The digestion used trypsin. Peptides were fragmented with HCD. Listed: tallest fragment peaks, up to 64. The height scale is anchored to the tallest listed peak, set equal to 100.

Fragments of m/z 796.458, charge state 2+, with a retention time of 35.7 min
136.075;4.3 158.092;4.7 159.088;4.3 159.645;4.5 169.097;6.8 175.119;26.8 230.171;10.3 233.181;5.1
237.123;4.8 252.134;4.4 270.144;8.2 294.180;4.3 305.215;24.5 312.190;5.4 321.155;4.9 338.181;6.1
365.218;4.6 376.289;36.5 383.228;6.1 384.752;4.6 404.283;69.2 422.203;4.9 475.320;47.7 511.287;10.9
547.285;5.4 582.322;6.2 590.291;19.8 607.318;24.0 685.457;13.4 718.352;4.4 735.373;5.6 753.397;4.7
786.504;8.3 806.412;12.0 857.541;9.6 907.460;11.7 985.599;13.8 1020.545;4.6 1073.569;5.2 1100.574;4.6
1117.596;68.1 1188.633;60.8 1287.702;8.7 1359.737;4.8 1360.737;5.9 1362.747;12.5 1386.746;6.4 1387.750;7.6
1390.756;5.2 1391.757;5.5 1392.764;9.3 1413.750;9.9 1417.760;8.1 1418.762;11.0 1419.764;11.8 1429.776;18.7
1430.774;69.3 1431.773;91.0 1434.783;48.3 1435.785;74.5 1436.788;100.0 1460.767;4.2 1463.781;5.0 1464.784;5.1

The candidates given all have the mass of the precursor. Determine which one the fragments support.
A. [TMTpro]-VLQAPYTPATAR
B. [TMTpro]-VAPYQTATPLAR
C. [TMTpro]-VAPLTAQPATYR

Candidate C, [TMTpro]-VAPLTAQPATYR.

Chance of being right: 99%
Identified fragments: y1 (175.119); y2 (338.181); y5 (607.318); y6 (735.373); y7 (806.412); y8 (907.460); y9 (1020.545); y10 (1117.596); y11 (1188.633); b1 (404.283); b2 (475.320); b4 (685.457); b5 (786.504); b6 (857.541); b7 (985.599); y1-NH3 (158.092); y2-NH3 (321.155); y3-NH3 (422.203); y5-NH3 (590.291); y6-NH3 (718.352); y10-NH3 (1100.574); a1 (376.289); int(AP) (169.097); int(PAT-H2O) (252.134); int(PAT) (270.144); int(PLT-H2O) (294.180); int(PLT) (312.190); int(APLT) (383.228); int(PLTAQ) (511.287); imm(Y) (136.075); cleaved tag (305.215)